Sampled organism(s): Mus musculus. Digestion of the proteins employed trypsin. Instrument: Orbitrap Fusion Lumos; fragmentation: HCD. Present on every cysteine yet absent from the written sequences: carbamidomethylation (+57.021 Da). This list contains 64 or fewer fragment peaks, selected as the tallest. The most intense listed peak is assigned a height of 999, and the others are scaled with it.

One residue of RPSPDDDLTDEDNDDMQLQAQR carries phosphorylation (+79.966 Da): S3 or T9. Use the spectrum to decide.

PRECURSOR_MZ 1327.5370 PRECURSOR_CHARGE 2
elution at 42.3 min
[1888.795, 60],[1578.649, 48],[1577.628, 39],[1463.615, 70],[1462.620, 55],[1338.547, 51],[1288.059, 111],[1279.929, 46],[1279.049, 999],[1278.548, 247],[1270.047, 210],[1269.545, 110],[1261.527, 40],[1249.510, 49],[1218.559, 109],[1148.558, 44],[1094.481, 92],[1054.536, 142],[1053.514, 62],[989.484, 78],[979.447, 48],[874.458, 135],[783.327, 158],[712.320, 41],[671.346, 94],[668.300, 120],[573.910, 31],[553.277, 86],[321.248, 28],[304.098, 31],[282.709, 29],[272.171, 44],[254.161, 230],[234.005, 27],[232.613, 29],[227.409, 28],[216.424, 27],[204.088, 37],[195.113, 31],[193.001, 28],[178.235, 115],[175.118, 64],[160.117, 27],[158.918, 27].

The ion evidence from b5 at 553.277, b6 at 668.300 and b7 at 783.327 matches a modified T9 and not a modification on S3. With the modification at T9, the peptide reads RPSPDDDLT(ph)DEDNDDMQLQAQR.

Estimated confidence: near certain
Labelled peaks:
y1: 175.118
b2: 254.161
b5: 553.277
b6: 668.300
b7: 783.327
y7: 874.458
b9-H3PO4: 979.447
y8: 989.484
b10-H3PO4: 1094.481
y10: 1218.559
parent-H3PO4 2+: 1278.548
b12-H3PO4: 1338.547
y12: 1462.620
y12 M+1: 1463.615
y13: 1577.628
y16-H3PO4: 1888.795